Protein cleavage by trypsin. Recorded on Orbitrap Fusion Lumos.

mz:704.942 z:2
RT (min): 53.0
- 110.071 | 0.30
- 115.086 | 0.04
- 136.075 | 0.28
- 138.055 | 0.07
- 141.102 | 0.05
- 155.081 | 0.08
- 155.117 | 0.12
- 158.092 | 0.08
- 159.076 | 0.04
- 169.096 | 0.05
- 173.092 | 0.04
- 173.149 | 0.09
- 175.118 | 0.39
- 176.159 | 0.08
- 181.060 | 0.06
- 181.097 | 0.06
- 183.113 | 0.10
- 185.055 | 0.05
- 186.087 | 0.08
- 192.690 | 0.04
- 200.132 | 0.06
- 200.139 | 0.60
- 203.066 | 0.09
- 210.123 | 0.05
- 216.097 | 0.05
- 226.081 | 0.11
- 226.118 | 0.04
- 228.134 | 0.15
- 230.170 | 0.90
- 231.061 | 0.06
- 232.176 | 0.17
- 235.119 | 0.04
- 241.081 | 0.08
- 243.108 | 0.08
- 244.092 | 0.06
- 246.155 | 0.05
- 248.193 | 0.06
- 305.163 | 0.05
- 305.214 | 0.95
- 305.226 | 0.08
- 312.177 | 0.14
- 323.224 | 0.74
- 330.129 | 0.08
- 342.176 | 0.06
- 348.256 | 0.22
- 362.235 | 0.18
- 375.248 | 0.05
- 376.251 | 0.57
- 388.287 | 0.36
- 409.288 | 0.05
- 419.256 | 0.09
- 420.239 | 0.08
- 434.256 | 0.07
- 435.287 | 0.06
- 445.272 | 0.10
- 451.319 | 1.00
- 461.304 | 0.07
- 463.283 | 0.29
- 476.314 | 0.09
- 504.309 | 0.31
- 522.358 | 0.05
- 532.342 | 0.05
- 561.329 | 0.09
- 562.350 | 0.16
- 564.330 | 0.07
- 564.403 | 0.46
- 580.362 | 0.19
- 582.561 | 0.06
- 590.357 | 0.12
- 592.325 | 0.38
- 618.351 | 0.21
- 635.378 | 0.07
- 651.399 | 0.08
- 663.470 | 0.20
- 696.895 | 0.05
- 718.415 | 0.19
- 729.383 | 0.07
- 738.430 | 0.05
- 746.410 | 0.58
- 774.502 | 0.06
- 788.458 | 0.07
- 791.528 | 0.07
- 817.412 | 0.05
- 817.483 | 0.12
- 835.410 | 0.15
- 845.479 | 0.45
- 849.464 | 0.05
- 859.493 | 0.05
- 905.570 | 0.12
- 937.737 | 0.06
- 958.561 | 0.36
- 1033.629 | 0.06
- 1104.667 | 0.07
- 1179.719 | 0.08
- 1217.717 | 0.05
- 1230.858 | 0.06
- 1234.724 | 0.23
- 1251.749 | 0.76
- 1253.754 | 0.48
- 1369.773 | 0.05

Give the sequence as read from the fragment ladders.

The precursor ion at m/z 704.942 carries charge 2+, so its neutral mass is 1407.869 Da.

For the y series, read from the C-terminus and start from water plus a proton (19.018):
y1 451.319: +432.301 = K(+304.21)
y2 564.403: +113.084 = L/I
y3 663.470: +99.067 = V
y4 791.528: +128.058 = Q
y5 905.570: +114.042 = N
y6 1033.629: +128.059 = Q
MH+ - last y ion: 375.25 = A with the terminal +304.21

b series, read from the N-terminus, beginning at a proton (1.007):
b1 376.251: +375.244 = A with the terminal +304.21
b2 504.309: +128.058 = Q
b3 618.351: +114.042 = N
b4 746.410: +128.059 = Q
b5 845.479: +99.069 = V
b6 958.561: +113.082 = L/I
Mass difference, last b ion to MH+ minus H2O: 432.31 = K(+304.21)

The spectrum is assigned to [+304.2071]-AQNQVLK[+304.2071], calculated mass 1407.869 Da. The steps do not tell L from I, so the letters chosen there are not shown by the ladders.

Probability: 0.99
Annotation:
* 451.319 = y1
* 305.214 = cleaved tag
* 746.410 = b4
* 376.251 = b1
* 564.403 = y2
* 845.479 = b5
* 958.561 = b6
* 504.309 = b2
* 348.256 = a1
* 618.351 = b3
* 663.470 = y3
* 718.415 = a4
* 817.483 = a5
* 905.570 = y5
* 590.357 = a3
* 476.314 = a2
* 791.528 = y4
* 729.383 = b4-NH3
* 774.502 = y4-NH3
* 342.176 = int(NQV)
* 1033.629 = y6